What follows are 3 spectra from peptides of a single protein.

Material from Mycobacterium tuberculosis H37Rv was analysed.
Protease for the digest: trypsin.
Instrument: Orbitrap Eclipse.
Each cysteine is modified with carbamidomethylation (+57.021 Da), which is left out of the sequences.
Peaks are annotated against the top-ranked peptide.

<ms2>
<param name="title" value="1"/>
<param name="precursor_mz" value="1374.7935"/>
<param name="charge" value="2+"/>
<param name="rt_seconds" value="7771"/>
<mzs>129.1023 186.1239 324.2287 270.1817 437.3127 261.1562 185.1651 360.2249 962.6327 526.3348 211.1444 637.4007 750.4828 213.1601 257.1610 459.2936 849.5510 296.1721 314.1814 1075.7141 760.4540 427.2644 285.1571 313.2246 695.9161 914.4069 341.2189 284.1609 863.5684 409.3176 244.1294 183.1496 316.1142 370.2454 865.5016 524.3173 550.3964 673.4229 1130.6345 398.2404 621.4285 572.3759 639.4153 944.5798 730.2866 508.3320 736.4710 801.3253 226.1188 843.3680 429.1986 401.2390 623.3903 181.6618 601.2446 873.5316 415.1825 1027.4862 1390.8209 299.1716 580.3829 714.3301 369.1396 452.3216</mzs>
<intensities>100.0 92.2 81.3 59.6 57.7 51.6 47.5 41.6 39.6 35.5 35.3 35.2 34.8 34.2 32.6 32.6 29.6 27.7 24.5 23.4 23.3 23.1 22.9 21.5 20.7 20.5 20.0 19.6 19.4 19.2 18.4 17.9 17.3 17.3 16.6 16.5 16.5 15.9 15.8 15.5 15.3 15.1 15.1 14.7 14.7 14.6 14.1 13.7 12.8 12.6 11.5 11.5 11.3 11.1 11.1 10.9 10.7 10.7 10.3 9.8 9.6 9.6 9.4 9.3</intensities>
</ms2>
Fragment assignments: 129.1023 y1-H2O, 185.1651 a2, 213.1601 b2, 244.1294 y2-NH3, 257.1610 AGK internal, 261.1562 y2, 270.1817 b3, 299.1716 IGAG internal, 313.2246 a4, 314.1814 GAGK internal, 316.1142 AED internal, 324.2287 PLL internal, 341.2189 b4, 360.2249 y3, 370.2454 a5, 398.2404 b5, 401.2390 STLV internal, 415.1825 AEDV internal, 429.1986 IAED internal, 437.3127 PLLI internal, 452.3216 KPLL internal, 459.2936 y4, 508.3320 b6-H2O, 526.3348 b6, 550.3964 PLLII internal, 572.3759 y5, 621.4285 PLLIIA internal, 623.3903 b7, 673.4229 y6, 695.9161 b14^2+, 736.4710 b8, 760.4540 y7, 849.5510 b9, 873.5316 y8, 944.5798 y9, 962.6327 b10, 1075.7141 b11, 1130.6345 y11, 1390.8209 b14
ID: VIGAGKPLLIIAEDVEGEALSTLVVNK
Probability correct: 0.99
Lower-ranked matches: n/a

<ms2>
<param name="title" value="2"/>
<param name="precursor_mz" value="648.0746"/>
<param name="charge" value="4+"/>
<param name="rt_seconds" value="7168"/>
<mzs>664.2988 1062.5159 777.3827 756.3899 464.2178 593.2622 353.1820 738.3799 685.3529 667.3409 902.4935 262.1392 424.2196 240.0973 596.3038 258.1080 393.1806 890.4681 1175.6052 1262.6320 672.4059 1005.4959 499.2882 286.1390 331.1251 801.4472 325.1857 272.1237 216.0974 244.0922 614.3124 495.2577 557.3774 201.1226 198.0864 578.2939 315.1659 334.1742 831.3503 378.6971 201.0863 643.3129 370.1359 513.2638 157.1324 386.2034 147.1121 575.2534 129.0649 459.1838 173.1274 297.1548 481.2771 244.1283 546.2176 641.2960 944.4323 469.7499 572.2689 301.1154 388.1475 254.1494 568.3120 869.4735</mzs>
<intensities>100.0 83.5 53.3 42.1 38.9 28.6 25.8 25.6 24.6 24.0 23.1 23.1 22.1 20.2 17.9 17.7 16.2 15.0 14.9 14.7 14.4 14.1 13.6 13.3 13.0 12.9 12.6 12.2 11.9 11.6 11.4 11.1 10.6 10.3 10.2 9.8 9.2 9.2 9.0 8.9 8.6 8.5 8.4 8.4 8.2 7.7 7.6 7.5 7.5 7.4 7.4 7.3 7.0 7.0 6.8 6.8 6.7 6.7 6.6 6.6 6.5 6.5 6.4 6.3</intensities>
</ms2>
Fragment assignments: 129.0649 AG internal, 147.1121 y1, 173.1274 IS-CO internal, 201.0863 AE internal, 201.1226 IS internal, 240.0973 b2-H2O, 244.0922 DQ internal, 244.1283 y2-H2O, 258.1080 b2, 262.1392 y2, 272.1237 AEA internal, 286.1390 IGD internal, 301.1154 GDQ internal, 331.1251 DQS internal, 353.1820 b3-H2O, 386.2034 QSIG internal, 388.1475 GDQS internal, 393.1806 y3, 424.2196 b4-H2O, 464.2178 y4, 495.2577 b5-H2O, 513.2638 b5, 575.2534 y5-H2O, 593.2622 y5, 596.3038 b6-H2O, 614.3124 b6, 664.2988 y6, 667.3409 b7-H2O, 685.3529 b7, 738.3799 b8-H2O, 756.3899 b8, 777.3827 y7, 869.4735 b9, 890.4681 y8, 1005.4959 y9, 1062.5159 y10, 1175.6052 y11, 1262.6320 y12
ID: EQIAATAAISAGDQSIGDLIAEAMDK
Probability correct: 0.99
Lower-ranked matches: n/a
Further peaks fit a co-eluting peptide: NTVLAIADELTEDGLVLR (3+), giving 216.0974 b2, 315.1659 b3, 499.2882 b5, 557.3774 y5, 672.4059 y6, 801.4472 y7, 902.4935 y8

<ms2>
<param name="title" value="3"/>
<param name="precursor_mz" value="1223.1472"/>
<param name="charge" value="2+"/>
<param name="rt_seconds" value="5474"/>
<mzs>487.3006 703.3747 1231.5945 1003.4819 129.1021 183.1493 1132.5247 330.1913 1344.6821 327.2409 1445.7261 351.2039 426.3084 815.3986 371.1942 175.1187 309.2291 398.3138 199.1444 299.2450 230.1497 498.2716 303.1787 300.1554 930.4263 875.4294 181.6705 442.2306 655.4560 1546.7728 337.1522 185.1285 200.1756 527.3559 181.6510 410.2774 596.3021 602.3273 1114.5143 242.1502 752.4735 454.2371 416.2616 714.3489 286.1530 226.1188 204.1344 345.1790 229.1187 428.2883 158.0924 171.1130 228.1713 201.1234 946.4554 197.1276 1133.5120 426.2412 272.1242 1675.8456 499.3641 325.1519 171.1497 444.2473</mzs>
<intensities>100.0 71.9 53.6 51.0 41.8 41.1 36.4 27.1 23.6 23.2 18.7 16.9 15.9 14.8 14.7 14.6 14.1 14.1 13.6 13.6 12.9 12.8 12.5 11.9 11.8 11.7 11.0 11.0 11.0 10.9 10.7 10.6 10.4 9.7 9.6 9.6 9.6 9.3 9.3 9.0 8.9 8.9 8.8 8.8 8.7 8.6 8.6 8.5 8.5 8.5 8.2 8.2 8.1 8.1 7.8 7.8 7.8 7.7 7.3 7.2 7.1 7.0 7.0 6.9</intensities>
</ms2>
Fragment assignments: 158.0924 y1-NH3, 171.1497 VV-CO internal, 175.1187 y1, 185.1285 AI internal, 199.1444 VV internal, 200.1756 a2, 201.1234 VT internal, 228.1713 b2, 229.1187 VE internal, 230.1497 TK internal, 286.1530 y3-NH3, 299.2450 a3, 300.1554 DAI internal, 303.1787 y3, 309.2291 b3-H2O, 327.2409 b3, 345.1790 TKD internal, 398.3138 a4, 416.2616 y4, 426.3084 b4, 428.2883 VVTK internal, 444.2473 VTKD internal, 487.3006 y5, 499.3641 a5, 527.3559 b5, 602.3273 y6, 655.4560 b6, 703.3747 y7, 752.4735 b7-H2O, 875.4294 y9, 946.4554 y10, 1003.4819 y11, 1114.5143 y12-H2O, 1132.5247 y12, 1231.5945 y13, 1344.6821 y14, 1445.7261 y15, 1546.7728 y16
ID: KVVVTKDETTIVEGAGDTDAIAGR
Probability correct: 0.99
Lower-ranked matches: n/a
Further peaks fit a co-eluting peptide: AAVEAATVTDSDGNTIDTSEFFGK (2+), giving 204.1344 y2, 242.1502 b3, 351.2039 y3, 371.1942 b4, 442.2306 b5, 498.2716 y4, 714.3489 y6, 815.3986 y7, 930.4263 y8

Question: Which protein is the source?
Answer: Chaperonin GroEL 2 (groEL2, P9WPE7).

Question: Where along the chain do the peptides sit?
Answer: EQIAATAAISAGDQSIGDLIAEAMDK (141-166), VIGAGKPLLIIAEDVEGEALSTLVVNK (238-264), KVVVTKDETTIVEGAGDTDAIAGR (320-343).

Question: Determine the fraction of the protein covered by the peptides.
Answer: A total of 77 of 540 residues (14%).